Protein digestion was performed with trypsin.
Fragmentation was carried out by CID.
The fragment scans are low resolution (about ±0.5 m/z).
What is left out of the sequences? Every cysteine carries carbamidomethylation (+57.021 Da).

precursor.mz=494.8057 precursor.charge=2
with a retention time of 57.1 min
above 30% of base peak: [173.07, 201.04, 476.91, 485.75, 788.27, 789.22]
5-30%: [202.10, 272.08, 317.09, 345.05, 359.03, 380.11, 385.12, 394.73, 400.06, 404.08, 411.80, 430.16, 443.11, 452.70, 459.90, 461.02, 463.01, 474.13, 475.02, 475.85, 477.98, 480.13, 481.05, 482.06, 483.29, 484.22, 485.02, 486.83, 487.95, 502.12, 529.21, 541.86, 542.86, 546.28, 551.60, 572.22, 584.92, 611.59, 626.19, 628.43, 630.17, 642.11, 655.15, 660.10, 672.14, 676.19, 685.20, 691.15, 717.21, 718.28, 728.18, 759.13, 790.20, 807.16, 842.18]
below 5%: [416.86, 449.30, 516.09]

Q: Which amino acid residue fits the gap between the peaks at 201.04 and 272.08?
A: The peaks are 71.04 apart, matching alanine (A) with residue mass 71.04.

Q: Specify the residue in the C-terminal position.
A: Lysine, i.e. K.

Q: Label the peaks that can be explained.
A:
m/z 317.09: y(3)
m/z 430.16: y(4)
m/z 529.21: y(5)
m/z 630.17: y(6)
m/z 717.21: y(7)
m/z 788.27: y(8)
m/z 201.04: b(2)
m/z 272.08: b(3)
m/z 359.03: b(4)
m/z 672.14: b(7)
m/z 173.07: a(2)
m/z 485.75: precursor-H2O^2
m/z 718.28: y(7) iso1
m/z 789.22: y(8) iso1

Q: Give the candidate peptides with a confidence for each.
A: SLASTVLGLK (prob. 0.99)

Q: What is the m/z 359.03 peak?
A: At m/z 359.03 the ion is b(4), which denotes the first 4 residues (SLAS), charge 1+.

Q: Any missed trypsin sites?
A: Zero.

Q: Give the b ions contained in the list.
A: b2, b3, b4 and b7.

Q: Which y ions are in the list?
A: y3, y4, y5, y6, y7 and y8.